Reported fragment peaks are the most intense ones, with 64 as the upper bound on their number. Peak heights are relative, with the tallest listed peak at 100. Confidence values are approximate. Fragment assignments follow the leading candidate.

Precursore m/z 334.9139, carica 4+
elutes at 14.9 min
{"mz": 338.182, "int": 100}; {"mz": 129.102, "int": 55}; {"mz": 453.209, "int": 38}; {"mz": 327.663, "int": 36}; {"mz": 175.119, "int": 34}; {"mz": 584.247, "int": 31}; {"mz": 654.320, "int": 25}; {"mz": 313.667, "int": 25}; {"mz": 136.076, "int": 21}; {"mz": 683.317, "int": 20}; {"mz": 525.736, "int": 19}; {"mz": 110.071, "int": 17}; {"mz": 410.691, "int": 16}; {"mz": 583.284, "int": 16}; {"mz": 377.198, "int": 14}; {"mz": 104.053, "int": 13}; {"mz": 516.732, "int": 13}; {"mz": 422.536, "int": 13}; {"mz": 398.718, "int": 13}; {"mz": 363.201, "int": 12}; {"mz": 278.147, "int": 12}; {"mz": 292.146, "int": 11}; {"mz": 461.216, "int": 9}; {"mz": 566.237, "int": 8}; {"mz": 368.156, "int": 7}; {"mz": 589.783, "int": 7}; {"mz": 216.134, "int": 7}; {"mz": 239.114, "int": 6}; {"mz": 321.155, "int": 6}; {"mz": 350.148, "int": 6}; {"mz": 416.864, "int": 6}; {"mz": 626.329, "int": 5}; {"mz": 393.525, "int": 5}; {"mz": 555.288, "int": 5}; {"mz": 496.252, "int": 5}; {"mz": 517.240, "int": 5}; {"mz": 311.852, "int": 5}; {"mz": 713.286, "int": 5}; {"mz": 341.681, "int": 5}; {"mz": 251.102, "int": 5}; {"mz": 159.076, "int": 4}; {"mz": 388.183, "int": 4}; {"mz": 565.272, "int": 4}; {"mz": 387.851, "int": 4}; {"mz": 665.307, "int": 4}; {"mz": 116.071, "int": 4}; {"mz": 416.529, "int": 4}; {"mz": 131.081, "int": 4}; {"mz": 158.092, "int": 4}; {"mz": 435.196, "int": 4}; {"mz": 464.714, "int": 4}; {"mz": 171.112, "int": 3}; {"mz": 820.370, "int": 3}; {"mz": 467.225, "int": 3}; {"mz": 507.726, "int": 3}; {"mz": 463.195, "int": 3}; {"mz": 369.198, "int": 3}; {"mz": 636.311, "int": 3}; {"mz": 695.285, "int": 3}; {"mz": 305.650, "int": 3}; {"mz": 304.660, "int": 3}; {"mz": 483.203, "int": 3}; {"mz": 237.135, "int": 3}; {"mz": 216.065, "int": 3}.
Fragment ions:
175.119  y1 +R
338.182  y2 +Y
453.209  y3 +D
584.247  y4 +M
683.317  y5 +V
820.370  y6 +H
410.691  y6^2
461.216  y7^2 +T
525.736  y8^2 +E
589.783  y9^2 +K
393.525  y9^3
422.536  y10^3 +S
159.076  b2 +AS
654.320  b6
327.663  b6^2
377.198  b7^2 +V
158.092  y1-NH3
321.155  y2-NH3
435.196  y3-H2O
566.237  y4-H2O
665.307  y5-H2O
516.732  y8-H2O^2
636.311  b6-H2O
131.081  a2
626.329  a6
216.134  internal SK
237.135  internal HV
239.114  internal TH
350.148  internal ETH-H2O
368.156  internal ETH
467.225  internal ETHV
483.203  internal HVMD
496.252  internal KETH
104.053  immonium M
110.071  immonium H
136.076  immonium Y
Proposed sequence: ASKETHVMDYR - very high
Elemental formula: C56H89N17O19S
Monoisotopic mass: 1335.6241 Da
Precursor error: +1.8 ppm
Matched intensity: 70%
Bond coverage: 10 of 10
Source protein: Proteasome activator complex subunit 2 (PSME2, Q9UL46)
Protein positions: 178-188
Species: Homo sapiens
Measured neutral mass: 1335.626 Da
Stretches of unproven order: none

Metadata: Taxon: Homo sapiens. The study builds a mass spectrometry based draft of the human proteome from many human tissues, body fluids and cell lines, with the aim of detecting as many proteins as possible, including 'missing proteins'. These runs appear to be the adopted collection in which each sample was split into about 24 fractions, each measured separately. Proteolytic enzyme: trypsin. The experiment used HCD for fragmentation.